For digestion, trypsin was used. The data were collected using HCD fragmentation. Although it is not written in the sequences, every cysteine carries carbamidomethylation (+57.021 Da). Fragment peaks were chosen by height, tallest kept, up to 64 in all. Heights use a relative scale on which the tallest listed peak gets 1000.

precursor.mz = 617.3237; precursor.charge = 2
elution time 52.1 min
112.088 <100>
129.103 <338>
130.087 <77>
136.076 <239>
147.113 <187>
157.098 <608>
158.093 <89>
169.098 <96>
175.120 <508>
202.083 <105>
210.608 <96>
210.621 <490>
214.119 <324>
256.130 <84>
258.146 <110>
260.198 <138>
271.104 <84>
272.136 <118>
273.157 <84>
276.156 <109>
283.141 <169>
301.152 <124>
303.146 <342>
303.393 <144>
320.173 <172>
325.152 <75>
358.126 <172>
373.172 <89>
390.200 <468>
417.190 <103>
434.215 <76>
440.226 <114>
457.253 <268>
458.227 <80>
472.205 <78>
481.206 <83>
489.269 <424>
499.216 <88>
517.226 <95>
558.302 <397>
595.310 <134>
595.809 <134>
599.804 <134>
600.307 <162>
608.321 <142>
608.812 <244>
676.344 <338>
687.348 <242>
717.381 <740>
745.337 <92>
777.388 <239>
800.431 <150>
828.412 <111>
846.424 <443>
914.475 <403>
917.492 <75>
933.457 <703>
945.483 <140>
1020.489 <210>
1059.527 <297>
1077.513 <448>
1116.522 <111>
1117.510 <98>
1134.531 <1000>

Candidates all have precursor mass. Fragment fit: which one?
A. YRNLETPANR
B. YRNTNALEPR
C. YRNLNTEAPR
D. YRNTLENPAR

Choose A, YRNLETPANR. b and y ions matched in the spectrum: 12 for A, 7 for B, 7 for C and 8 for D.

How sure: 99%
What each peak is:
- imm. R-NH3, 112.09
- imm. Y, 136.08
- y1-NH3, 158.09
- y1, 175.12
- y2-NH3, 272.14
- internal-PAN, 283.14
- b2-NH3, 303.15
- b2, 320.17
- b3-NH3, 417.19
- b3, 434.22
- y4-NH3, 440.23
- y4, 457.25
- internal-NLET, 458.23
- y5, 558.30
- p-H2O^2, 608.32
- p-NH3^2, 608.81
- b5, 676.34
- y6, 687.35
- b6, 777.39
- y7, 800.43
- y8, 914.48
- a8, 917.49
- b8, 945.48
- b9, 1059.53
Probable co-eluting peptide: VGGSSEVEVNEK, charge 2, m/z 617.30; its peaks: y1 147.11, b2 157.10, b3 214.12, y2 276.16, b4 301.15, y3 390.20, y4 489.27, b6 517.23, y6 717.38, b8 745.34, y7 846.42, y8 933.46, y9 1020.49, y10 1077.51, y11 1134.53